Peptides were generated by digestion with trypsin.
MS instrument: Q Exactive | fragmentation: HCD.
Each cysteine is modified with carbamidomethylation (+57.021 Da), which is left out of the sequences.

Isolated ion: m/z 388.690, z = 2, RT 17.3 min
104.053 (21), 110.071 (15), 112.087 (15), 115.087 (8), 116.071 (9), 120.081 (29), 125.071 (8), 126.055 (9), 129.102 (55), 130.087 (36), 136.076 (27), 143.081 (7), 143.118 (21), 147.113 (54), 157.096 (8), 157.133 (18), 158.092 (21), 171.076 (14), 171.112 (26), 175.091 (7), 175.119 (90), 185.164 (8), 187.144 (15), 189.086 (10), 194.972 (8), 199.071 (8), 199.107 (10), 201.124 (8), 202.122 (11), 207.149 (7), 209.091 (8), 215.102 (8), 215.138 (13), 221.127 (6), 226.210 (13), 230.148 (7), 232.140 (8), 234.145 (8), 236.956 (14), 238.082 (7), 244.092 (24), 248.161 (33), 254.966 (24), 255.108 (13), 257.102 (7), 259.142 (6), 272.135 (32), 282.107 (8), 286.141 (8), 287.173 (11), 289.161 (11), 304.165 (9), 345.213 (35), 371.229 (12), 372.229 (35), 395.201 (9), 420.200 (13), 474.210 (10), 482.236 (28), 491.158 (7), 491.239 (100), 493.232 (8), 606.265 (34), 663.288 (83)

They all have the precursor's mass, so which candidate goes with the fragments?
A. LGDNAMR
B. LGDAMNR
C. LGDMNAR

Chosen: B (LGDAMNR).

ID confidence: near certain
Annotated peaks: y4 = 491.239; y1 = 175.119; y6 = 663.288; y5 = 606.265; y2-NH3 = 272.135; b2 = 171.112; internal GDA = 244.092; immonium M = 104.053; y1-NH3 = 158.092; a2 = 143.118; immonium R-NH3 = 112.087; y3 = 420.200; y2 = 289.161; y4-NH3 = 474.210; b3 = 286.141